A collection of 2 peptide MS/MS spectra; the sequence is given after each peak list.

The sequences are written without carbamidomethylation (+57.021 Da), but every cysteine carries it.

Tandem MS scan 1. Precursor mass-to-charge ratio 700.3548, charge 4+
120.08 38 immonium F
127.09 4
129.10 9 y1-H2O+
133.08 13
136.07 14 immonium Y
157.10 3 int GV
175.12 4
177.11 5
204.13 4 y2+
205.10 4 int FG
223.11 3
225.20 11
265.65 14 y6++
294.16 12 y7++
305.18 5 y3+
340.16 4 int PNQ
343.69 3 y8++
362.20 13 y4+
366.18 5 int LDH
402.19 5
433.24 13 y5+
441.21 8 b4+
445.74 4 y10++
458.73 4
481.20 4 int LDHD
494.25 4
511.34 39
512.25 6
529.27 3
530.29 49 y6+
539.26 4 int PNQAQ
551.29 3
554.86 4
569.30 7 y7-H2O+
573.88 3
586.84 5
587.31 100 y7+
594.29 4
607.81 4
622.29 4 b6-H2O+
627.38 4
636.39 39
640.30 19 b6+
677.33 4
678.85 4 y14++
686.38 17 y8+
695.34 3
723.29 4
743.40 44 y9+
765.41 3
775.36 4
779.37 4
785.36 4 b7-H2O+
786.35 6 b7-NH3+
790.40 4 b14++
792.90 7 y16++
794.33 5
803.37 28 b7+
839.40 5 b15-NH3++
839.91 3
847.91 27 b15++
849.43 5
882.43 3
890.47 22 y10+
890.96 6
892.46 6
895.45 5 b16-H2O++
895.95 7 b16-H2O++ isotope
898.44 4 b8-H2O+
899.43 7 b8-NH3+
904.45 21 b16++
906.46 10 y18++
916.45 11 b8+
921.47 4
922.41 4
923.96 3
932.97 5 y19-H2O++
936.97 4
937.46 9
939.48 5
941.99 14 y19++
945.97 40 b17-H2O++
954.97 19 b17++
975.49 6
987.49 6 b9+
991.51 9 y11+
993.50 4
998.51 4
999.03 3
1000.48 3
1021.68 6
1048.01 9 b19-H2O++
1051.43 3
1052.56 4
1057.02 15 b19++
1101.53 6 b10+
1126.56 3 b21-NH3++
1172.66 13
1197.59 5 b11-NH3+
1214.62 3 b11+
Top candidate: TPNQAQYIANILDHDITFGVGPAGTGK, probability 95%
Chemical formula: C124H192N34O40
Matched intensity: 71%
Order not fixed by the main ion series: T1-Q4, A5-Q6, L12-D13, G26-K27

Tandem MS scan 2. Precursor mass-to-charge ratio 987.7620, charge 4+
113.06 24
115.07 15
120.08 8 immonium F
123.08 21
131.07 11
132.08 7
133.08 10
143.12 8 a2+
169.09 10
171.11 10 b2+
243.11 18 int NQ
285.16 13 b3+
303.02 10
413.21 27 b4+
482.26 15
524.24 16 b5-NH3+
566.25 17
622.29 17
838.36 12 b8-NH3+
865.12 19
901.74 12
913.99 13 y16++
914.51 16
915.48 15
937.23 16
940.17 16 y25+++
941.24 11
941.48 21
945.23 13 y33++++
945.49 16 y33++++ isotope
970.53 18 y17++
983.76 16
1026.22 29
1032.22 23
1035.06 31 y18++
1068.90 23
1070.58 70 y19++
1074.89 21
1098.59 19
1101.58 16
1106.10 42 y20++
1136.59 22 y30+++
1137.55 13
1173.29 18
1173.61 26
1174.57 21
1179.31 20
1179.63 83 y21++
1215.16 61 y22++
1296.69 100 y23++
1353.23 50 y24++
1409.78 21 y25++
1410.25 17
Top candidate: GINQQDAQQM(ox)IIYAFAAELTEALRDEGLKQQVLAR, probability 90%
Chemical formula: C171H279N49O56S
Matched intensity: 56%
Order not fixed by the main ion series: G1-I2, D6-M10, T20-R35

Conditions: Cleaved with trypsin. The spectra come from LTQ Orbitrap Elite, and fragmentation was by HCD.